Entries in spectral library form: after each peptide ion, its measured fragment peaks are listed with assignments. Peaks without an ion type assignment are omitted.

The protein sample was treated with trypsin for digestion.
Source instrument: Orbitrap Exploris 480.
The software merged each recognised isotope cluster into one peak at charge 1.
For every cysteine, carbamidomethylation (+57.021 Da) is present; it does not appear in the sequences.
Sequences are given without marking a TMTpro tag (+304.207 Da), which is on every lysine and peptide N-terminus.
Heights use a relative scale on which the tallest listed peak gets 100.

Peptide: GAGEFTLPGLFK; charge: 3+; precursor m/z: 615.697
120.080 98 F immonium
155.081 62 internal-PG
221.128 14 internal-FT-CO
231.112 17 internal-FT-H2O
249.122 5 internal-FT
268.165 19 internal-LPG
305.214 10 tag ion
362.236 4 b1
451.319 84 y1
490.293 13 b3
591.341 6 a4
598.387 78 y2
619.336 100 b4
711.471 4 y3
766.404 42 b5
768.492 19 y4
849.440 44 b6-H2O
865.543 90 y5
867.449 14 b6
980.535 11 b7
981.537 12 b7+i
Match probability: 99%

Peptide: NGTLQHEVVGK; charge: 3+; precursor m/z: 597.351
110.071 100 H immonium
305.213 23 tag ion
419.256 5 b1
451.319 14 y1
478.266 11 b6(2+)
508.340 46 y2
559.315 9 b3-H2O
577.324 28 b3
607.408 37 y3
690.408 34 b4
706.476 25 y4
835.515 5 y5
1183.635 10 b8
Match probability: 99%

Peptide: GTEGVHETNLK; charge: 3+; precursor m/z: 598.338
110.071 100 H immonium
216.097 1 internal-TN
239.113 3 internal-HE-CO
249.098 3 internal-HE-H2O
267.108 10 internal-HE
294.155 1 internal-GVH
305.214 5 tag ion
362.235 2 b1
368.156 1 internal-HET
451.319 27 y1
463.282 3 b2
482.198 1 internal-HETN
514.787 1 y6-NH3(2+)
564.328 1 a3
564.403 12 y2
592.328 8 b3
606.301 3 b9-H2O(2+)
615.306 6 b9(2+)
621.353 1 a4
649.346 41 b4
661.418 1 y3-NH3
678.445 14 y3
720.420 25 a5
748.413 71 b5
761.481 2 y4-H2O
762.469 2 y4-NH3
779.492 24 y4
857.478 10 a6
867.462 3 b6-H2O
885.473 33 b6
890.525 3 y5-H2O
891.513 2 y5-NH3
908.535 14 y5
986.520 4 a7
1014.516 22 b7
1045.593 12 y6
1097.551 5 b8-H2O
1115.562 9 b8
1201.683 1 y8
1212.585 2 b9-NH3
1324.675 1 b10-H2O
1342.688 4 b10
1793.000 7 p
Match probability: 99%